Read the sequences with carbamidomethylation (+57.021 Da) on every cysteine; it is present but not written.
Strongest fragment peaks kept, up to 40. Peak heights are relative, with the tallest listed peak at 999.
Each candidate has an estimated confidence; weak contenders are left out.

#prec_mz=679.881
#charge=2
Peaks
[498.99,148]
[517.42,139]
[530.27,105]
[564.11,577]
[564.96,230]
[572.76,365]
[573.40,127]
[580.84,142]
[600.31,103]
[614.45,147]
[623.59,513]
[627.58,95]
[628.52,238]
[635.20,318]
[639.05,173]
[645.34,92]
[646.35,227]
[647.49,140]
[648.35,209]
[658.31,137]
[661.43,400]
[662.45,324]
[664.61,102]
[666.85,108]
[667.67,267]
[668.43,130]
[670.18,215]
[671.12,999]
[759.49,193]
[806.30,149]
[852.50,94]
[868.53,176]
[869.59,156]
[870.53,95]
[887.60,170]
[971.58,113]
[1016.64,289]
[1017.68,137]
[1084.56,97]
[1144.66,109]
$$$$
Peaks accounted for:
* 517.42 = y4
* 646.35 = y5 +E
* 759.49 = y6 +I
* 887.60 = y7 +Q
* 1016.64 = y8 +E
* 1144.66 = y9 +Q
* 572.76 = y9(2+)
* 623.59 = y10(2+) +T
* 600.31 = b5
* 971.58 = b8 +IEE
* 1084.56 = b9 +L
* 671.12 = precursor-H2O(2+)
* 1017.68 = y8 M+1
Ranked matches: {"LTQEQIEELKK": "very high, 99%"}
PTMs: none
Chemical formula: C59H103N15O21
Explained intensity: 40%
Backbone bonds with an ion: 9 of 10
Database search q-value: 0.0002
Taxon: Chlamydomonas reinhardtii
Measured neutral mass: 1357.747 Da
Stretches of unproven order: none

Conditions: This sample is of Chlamydomonas reinhardtii origin. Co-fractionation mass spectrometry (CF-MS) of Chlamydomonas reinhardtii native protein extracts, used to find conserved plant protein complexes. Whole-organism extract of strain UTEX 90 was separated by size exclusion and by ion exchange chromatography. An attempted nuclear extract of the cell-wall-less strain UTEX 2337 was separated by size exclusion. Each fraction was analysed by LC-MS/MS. Recorded for this sample: run type: fraction series; strain: UTEX 2337 (cell wall-less); material: whole cells; extract: nuclear extract (CelLytic PN kit); method: size exclusion fractionation (BioSep-SEC-s4000), Orbitrap Fusion; fraction: 27. Proteins were subjected to digestion with trypsin. Fragment masses are of low resolution, good to about 0.5 m/z.